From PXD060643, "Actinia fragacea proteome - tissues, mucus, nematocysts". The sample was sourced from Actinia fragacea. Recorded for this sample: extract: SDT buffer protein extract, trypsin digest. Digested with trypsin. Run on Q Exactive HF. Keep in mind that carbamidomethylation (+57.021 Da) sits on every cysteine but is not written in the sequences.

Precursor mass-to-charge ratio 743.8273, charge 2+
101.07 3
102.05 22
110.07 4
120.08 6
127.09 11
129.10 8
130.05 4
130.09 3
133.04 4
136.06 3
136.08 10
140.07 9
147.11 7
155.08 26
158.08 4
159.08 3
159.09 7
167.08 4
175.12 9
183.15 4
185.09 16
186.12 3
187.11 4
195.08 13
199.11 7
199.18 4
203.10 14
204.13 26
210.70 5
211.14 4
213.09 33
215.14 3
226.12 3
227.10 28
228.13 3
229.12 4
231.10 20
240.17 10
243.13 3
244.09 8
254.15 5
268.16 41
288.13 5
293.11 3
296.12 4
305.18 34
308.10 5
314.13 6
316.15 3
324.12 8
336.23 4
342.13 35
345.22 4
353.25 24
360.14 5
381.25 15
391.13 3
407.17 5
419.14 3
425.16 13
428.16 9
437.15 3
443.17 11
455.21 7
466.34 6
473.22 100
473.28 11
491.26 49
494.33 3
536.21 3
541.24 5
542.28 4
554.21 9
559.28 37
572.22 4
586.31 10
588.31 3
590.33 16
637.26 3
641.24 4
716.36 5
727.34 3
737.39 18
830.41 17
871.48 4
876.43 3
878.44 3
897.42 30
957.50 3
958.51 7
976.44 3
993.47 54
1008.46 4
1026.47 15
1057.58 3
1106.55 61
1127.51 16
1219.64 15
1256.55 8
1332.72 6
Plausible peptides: {"ETETECFVWTGK": "99%"}
Elemental formula: C65H95N15O23S; Mass error: -3.1 ppm; Explained intensity: 36%; Cleavages seen: 10 of 11; Protein: Gelsolin-like protein 1 (LOC116300251, A0A6P8IEX9); Location: 313-324; Neutral mass: 1485.640 Da; Specificity: one end was not made by the enzyme; Stretches of unproven order: E1-T2
Matched peaks: 147.11 -> y1; 204.13 -> y2; 305.18 -> y3; 491.26 -> y4; 590.33 -> y5; 737.39 -> y6; 897.42 -> y7; 1026.47 -> y8; 1127.51 -> y9; 1256.55 -> y10; 231.10 -> b2; 360.14 -> b3; 129.10 -> y1-H2O; 130.09 -> y1-NH3; 186.12 -> y2-H2O; 187.11 -> y2-NH3; 1008.46 -> y8-H2O; 213.09 -> b2-H2O; 342.13 -> b3-H2O; 443.17 -> b4-H2O; 572.22 -> b5-H2O; 102.05 -> a1; 203.10 -> a2; 391.13 -> internal TEC; 407.17 -> internal CFV; 419.14 -> internal ECF-H2O; 437.15 -> internal ECF; 536.21 -> internal ECFV; 120.08 -> imm F; 133.04 -> imm C(cam); 159.09 -> imm W